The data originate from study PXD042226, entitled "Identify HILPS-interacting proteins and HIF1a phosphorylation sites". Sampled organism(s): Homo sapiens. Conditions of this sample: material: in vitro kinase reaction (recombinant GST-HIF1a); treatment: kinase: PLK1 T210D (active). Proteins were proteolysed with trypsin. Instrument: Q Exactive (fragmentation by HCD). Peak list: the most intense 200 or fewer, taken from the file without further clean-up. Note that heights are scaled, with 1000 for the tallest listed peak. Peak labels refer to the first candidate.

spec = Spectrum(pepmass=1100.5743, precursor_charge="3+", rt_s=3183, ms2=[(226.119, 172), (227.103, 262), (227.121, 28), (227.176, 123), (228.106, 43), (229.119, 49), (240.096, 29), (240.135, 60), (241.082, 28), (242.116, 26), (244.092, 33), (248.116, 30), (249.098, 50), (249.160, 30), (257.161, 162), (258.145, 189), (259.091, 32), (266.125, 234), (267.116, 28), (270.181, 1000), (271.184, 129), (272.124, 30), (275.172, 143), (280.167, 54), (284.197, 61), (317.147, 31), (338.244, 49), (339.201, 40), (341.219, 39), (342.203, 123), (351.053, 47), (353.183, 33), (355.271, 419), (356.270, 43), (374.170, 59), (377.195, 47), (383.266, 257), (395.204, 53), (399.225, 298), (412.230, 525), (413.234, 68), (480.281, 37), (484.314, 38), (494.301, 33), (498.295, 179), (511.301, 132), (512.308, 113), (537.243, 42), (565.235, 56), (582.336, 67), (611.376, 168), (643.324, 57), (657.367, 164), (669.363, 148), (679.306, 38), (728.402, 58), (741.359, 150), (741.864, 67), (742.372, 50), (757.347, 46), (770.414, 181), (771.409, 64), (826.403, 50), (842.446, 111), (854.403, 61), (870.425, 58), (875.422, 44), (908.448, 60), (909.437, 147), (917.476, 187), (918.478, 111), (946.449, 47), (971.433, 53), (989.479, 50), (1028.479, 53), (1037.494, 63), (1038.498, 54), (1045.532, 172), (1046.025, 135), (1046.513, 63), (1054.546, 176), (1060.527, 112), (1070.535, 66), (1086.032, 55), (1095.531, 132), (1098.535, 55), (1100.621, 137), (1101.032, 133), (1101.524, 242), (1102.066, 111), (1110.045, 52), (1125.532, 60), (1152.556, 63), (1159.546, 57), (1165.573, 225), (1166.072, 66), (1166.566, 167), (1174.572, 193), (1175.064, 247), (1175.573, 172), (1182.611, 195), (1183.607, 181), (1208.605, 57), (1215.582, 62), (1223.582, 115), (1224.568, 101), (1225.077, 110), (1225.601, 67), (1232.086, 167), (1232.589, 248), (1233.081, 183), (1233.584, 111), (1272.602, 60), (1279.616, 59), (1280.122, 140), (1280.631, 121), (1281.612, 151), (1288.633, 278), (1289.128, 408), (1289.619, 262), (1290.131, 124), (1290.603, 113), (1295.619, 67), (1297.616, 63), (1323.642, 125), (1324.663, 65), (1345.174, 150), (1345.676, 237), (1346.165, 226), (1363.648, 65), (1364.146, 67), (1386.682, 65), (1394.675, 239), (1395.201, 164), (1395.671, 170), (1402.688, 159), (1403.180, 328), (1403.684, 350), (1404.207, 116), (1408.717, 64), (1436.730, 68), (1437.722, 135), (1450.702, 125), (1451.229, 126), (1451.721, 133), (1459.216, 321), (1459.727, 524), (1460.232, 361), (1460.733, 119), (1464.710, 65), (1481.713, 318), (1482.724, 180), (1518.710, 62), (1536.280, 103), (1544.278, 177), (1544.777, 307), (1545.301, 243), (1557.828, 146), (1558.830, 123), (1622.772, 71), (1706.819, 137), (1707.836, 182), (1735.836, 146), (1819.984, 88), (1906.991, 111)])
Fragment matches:
int. PQ 226.12
int. PQ isotope 227.12
int. IL 227.18
int. LD 229.12
int. EE-H2O 241.08
int. EN 244.09
y2-H2O 257.16
y2-NH3 258.15
int. EE 259.09
int. QH 266.13
b3 270.18
b3 isotope 271.18
y2 275.17
int. GIL 284.20
int. LPQ 339.20
int. ILD 342.20
a4 355.27
y7-NH3^2+ 377.20
b4 383.27
y3-NH3 395.20
int. GILD 399.23
y3 412.23
y3 isotope 413.23
y4 511.30
int. PSDQH 565.24
y5 582.34
b6 611.38
y6 669.36
y13^2+ 741.36
y13^2+ isotope 741.86
y13^2+ 2nd isotope 742.37
y7 770.41
y8 917.48
y8 isotope 918.48
y18^2+ 1045.53
y18^2+ isotope 1046.03
y9 1054.55
y19^2+ 1110.05
y10-NH3 1165.57
y20^2+ 1174.57
y20^2+ isotope 1175.06
y20^2+ 2nd isotope 1175.57
y10 1182.61
y10 isotope 1183.61
y21-NH3^2+ 1223.58
y21^2+ 1232.09
y21^2+ isotope 1232.59
y21^2+ 2nd isotope 1233.08
y21^2+ 3rd isotope 1233.58
y11-H2O 1279.62
y22-NH3^2+ 1280.12
y22-NH3^2+ isotope 1280.63
y22^2+ 1288.63
y22^2+ isotope 1289.13
y22^2+ 2nd isotope 1289.62
y22^2+ 3rd isotope 1290.13
y11 1297.62
y23^2+ 1345.17
y23^2+ isotope 1345.68
b25-NH3^2+ 1386.68
b25^2+ 1395.20
y24^2+ 1402.69
y24^2+ isotope 1403.18
y24^2+ 2nd isotope 1403.68
y25-NH3^2+ 1450.70
y25^2+ 1459.22
y25^2+ isotope 1459.73
y25^2+ 2nd isotope 1460.23
y25^2+ 3rd isotope 1460.73
y13 1481.71
y13 isotope 1482.72
y27^2+ 1544.28
y27^2+ isotope 1544.78
y15 1706.82
y15 isotope 1707.84
Candidate: LVGILDILDEENRLPQPSDQHFTSAVHQK
Match confidence: 0.99
Formula: C145H231N41O47; Calculated monoisotopic mass: 3298.6946 Da; Precursor error: +2.0 ppm; Explained intensity: 64%; Bond coverage: 22 of 28; Protein match: Unconventional myosin-VI (MYO6, Q9UM54); Residues: 522-550; Taxon: Homo sapiens; Observed mass: 3298.701 Da